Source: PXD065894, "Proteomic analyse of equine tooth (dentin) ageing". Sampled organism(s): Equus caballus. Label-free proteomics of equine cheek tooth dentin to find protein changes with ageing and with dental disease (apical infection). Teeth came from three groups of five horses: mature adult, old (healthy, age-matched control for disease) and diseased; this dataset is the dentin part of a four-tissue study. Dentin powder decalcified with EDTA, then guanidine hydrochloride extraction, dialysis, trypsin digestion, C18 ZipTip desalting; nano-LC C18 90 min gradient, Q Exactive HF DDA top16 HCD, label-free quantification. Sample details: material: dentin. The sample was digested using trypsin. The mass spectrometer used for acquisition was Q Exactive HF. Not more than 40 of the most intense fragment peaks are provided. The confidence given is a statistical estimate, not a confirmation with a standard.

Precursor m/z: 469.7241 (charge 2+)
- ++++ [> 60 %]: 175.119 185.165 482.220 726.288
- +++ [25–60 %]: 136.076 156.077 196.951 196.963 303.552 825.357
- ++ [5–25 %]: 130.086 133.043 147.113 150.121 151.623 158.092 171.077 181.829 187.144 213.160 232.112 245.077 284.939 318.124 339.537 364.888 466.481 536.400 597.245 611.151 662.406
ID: LVEN(+0.98)FC(+57.02)R
Conf.: confident, 99%
Calculated mass: 937.4328 Da
Error: +1.0 ppm
Matched intensity: 59%
Backbone bonds with an ion: 5 of 6
Neutral mass: 937.434 Da
Stretches of unproven order: F5-C6
Identified fragments:
  185.165 a2
  726.288 y5
  482.220 y3
  175.119 y1
  825.357 y6
  597.245 y4
  318.124 y2-NH3
  133.043 imm. C(cam)
  158.092 y1-NH3
  213.160 b2
  245.077 int(EN(+0.98))